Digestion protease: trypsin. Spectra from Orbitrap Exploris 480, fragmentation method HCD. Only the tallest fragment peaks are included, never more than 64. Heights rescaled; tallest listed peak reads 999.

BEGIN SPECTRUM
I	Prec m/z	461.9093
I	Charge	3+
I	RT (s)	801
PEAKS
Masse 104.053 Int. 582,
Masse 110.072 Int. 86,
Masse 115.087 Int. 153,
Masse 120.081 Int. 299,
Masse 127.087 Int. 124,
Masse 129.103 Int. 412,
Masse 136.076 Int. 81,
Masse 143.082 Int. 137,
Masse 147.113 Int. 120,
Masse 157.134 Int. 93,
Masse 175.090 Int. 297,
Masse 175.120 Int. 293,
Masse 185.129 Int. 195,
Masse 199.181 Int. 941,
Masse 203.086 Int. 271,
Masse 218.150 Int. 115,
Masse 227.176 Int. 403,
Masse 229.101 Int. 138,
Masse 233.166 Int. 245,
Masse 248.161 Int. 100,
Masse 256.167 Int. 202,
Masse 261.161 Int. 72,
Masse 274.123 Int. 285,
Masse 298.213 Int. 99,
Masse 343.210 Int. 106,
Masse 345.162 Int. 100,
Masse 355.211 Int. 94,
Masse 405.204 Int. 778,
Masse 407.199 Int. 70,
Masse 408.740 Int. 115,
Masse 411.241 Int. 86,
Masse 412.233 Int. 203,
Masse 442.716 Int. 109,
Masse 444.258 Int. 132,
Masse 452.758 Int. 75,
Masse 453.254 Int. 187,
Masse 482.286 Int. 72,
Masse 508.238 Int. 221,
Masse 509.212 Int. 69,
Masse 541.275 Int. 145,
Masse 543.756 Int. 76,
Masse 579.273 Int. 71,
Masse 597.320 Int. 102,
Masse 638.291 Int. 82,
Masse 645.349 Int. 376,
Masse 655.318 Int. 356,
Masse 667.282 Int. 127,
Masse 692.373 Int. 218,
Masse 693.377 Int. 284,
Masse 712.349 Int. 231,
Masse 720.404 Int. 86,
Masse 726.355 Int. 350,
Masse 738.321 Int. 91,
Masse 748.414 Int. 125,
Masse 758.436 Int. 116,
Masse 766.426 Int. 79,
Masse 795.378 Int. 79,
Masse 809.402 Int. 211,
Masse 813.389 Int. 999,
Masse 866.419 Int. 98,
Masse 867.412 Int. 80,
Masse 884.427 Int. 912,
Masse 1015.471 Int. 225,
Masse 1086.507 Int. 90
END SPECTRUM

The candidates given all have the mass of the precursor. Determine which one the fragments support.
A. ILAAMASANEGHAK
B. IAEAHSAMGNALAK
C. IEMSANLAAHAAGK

ILAAMASANEGHAK, candidate A.

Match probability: 99%
Matched peaks: 147.113 y1, 218.150 y2, 355.211 y3, 412.233 y4, 541.275 y5, 655.318 y6, 726.355 y7, 813.389 y8, 407.199 y8++, 884.427 y9, 442.716 y9++, 1015.471 y10, 508.238 y10++, 1086.507 y11, 543.756 y11++, 579.273 y12++, 227.176 b2, 298.213 b3, 129.103 y1-H2O, 638.291 y6-NH3, 795.378 y8-H2O, 866.419 y9-H2O, 482.286 b5-H2O, 199.181 a2, 115.087 int(AA-CO), 143.082 int(AA), 157.134 int(LA-CO), 175.090 int(AM-CO), 185.129 int(LA), 203.086 int(AM), 256.167 int(LAA), 274.123 int(AAM), 345.162 int(AAMA), 104.053 immonium M, 110.072 immonium H